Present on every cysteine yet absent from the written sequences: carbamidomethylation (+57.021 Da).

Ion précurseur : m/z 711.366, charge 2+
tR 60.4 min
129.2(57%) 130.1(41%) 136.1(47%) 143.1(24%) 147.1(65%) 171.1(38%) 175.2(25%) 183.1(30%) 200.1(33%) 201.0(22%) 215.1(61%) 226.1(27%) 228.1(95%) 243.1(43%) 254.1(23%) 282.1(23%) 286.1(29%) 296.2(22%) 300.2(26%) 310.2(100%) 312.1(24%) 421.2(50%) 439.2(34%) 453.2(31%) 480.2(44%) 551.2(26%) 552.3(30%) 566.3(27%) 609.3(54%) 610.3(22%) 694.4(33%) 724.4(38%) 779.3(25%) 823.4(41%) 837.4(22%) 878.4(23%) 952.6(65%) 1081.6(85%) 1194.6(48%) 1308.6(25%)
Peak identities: 175.2 is y1 +R | 480.2 is y4 +GFT | 694.4 is y6 +TL | 823.4 is y7 +E | 952.6 is y8 +E | 1081.6 is y9 +E | 1194.6 is y10 +I | 1308.6 is y11 +N | 228.1 is b2 +IN | 453.2 is b4-17 | 200.1 is a2
Peptide: INIEEETLGFTR
Assignment confidence: 99%
Elemental formula: C62H100N16O22
Calculated mass: 1420.7198 Da
Matched intensity: 33%
Bonds covered: 8 of 11
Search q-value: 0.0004
Protein's organism: Homo sapiens

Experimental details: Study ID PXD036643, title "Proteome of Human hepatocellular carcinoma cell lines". Material from Homo sapiens was analysed. The sample: run type: fraction series; strain: HCCLM3; material: cultured cells; health: hepatocellular carcinoma; medium: DMEM with 10% fetal bovine serum; extract: whole-cell lysate tryptic peptides, high-pH reversed-phase fractionated; fraction: 3. Digested with trypsin. The fragmentation method was HCD, and the measurements were made on Q Exactive HF. MS2 resolution: low (0.5 m/z tolerance).